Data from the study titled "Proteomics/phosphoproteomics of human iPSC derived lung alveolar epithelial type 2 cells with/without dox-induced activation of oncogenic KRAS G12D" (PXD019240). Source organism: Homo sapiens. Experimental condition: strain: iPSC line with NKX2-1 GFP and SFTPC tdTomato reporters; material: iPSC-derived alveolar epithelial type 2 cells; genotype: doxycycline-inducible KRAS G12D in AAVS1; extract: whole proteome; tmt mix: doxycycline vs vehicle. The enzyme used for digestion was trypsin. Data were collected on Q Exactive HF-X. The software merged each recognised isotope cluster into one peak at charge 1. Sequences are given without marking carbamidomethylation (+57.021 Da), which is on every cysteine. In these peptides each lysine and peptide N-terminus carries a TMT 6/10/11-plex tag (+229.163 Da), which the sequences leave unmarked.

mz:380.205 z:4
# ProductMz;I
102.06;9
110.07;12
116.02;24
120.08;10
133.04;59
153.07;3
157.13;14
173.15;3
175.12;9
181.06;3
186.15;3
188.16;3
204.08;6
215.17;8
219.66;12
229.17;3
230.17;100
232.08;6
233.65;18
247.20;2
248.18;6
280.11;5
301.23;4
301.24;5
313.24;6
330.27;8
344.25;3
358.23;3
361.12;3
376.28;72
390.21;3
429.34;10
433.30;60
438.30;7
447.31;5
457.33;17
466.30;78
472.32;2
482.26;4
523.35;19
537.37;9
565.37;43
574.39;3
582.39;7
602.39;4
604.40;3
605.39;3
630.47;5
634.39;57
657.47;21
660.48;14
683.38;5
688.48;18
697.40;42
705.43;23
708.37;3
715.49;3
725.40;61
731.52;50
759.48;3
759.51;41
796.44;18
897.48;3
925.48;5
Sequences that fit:
1. VHVCAECGK, probability 99%
Intensity explained: 57%
Peak labels: 102.06 -> immonium E, 110.07 -> immonium H, 133.04 -> immonium C(cam), 230.17 -> tag ion, 233.65 -> b2 2+, 301.24 -> a1, 361.12 -> internal CAE, 376.28 -> y1, 433.30 -> y2, 438.30 -> a2, 466.30 -> b2, 537.37 -> a3, 565.37 -> b3, 697.40 -> a4, 725.40 -> b4, 796.44 -> b5, 897.48 -> a6, 925.48 -> b6